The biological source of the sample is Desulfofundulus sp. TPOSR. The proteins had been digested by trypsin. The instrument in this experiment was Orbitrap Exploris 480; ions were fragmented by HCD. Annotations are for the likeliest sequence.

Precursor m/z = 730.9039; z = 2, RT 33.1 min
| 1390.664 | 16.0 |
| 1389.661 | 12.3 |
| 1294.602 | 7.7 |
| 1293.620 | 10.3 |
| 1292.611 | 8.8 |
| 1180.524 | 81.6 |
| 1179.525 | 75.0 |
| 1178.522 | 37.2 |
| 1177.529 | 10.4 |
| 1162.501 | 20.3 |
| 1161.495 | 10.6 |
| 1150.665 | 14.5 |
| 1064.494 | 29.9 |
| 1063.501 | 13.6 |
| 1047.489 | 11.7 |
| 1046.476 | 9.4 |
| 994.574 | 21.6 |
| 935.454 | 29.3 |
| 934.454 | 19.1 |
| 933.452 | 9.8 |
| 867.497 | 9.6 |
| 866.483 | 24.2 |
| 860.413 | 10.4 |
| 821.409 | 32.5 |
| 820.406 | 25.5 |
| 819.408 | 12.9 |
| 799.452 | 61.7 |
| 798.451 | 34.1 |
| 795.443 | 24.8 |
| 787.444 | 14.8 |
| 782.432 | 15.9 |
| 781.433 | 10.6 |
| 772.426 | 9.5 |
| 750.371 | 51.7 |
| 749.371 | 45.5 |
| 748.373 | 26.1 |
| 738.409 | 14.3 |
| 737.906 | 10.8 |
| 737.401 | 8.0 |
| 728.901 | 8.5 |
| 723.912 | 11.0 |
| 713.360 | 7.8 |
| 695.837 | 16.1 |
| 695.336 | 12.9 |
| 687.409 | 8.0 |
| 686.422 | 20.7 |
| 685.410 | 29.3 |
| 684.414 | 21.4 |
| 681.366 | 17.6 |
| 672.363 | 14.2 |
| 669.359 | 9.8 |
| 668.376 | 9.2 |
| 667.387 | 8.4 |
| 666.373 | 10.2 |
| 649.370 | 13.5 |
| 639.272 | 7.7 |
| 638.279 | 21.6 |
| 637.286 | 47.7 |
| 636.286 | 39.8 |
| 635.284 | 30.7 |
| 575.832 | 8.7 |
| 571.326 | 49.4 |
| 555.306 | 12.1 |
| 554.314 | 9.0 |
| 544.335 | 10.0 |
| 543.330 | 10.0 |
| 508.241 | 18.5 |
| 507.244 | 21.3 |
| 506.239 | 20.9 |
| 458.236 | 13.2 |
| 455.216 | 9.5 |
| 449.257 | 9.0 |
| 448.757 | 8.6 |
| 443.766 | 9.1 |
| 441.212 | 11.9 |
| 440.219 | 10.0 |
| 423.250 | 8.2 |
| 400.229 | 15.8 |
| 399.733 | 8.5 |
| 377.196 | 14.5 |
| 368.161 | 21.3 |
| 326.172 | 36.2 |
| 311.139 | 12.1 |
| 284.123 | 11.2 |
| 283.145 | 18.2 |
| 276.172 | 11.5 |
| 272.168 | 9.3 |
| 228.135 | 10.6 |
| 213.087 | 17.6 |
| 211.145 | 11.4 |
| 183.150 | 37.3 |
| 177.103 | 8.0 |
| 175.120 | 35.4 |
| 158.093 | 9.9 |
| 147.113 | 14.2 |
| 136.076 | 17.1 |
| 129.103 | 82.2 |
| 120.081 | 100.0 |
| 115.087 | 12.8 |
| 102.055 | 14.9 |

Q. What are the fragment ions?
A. 120.081: F immonium; 129.103: y1-H2O+; 795.443: y7+; 866.483: y8+; 994.574: y9+; 368.161: b3+; 283.145: a2+; 681.366: y6-NH3+; 136.076: Y immonium; 1150.665: y11+; 147.113: y1+; 649.370: y12++; 311.139: b2+; 575.832: y11++

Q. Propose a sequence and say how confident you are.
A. YFGVKAPVFSFAK
Confidence: firm, 99%
Lower-ranked matches: none in contention